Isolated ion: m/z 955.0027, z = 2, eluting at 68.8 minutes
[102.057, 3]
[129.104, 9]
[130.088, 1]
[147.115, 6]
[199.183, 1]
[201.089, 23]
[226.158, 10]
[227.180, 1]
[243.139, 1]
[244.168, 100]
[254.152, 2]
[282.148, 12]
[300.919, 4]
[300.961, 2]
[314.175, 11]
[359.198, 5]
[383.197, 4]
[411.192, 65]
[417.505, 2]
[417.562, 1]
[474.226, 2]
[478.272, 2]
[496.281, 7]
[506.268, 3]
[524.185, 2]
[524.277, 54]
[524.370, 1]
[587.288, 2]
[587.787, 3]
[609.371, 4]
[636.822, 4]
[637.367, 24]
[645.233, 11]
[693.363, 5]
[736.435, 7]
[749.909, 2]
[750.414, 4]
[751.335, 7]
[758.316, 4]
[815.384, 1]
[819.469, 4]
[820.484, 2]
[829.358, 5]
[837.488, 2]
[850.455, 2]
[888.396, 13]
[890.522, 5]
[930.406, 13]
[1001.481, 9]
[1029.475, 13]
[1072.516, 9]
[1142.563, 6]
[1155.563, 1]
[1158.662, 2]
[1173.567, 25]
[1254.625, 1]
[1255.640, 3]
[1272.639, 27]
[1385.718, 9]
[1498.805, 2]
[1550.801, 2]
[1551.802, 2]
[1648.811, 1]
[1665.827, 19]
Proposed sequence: [-17.0265]-QVAELIVTAIHNYDDPK
P(correct): 99%
Modifications: cyclisation to pyroglutamate on the N-terminus; Chemical formula: C86H133N21O28; Cleavages seen: 13 of 16; Protein match: Serine hydroxymethyltransferase (glyA, A0AB35G0V5); Location: 375-391; Neutral mass: 1907.991 Da; Order not shown by the fragments: Q1-A3, N12-Y13
Matched peaks:
244.168	y(2)
411.192	b(4)
524.277	b(5)
1272.639	y(11)
1173.567	y(10)
637.367	b(6)
201.089	internal AE
1665.827	b(15)
888.396	y(7)
282.148	b(3)
314.175	internal AEL
226.158	y(2)-H2O
1072.516	y(9)
1001.481	y(8)
1385.718	y(12)
129.104	y(1)-H2O
496.281	a(5)
751.335	y(6)
736.435	b(7)
147.115	y(1)
693.363	y(12) 2+
359.198	y(3)
819.469	b(8)-H2O
383.197	a(4)
609.371	a(6)
636.822	y(11) 2+
102.057	immonium E
506.268	b(5)-H2O
587.787	y(10) 2+ M+1
1498.805	y(13)
1551.802	b(14) M+1
1158.662	b(11)
837.488	b(8)
254.152	a(3)
1550.801	b(14)
474.226	y(4)
587.288	y(10) 2+
749.909	y(13) 2+
1254.625	y(11)-H2O
130.088	y(1)-NH3
243.139	internal EL
1648.811	b(15)-NH3
199.183	internal LI-CO
1155.563	y(10)-H2O
227.180	internal LI

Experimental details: Experimental condition: material: bacterial cells; medium: meat simulation medium; time: exponential growth phase. The digestion used trypsin. Acquisition: HCD on Q Exactive HF-X.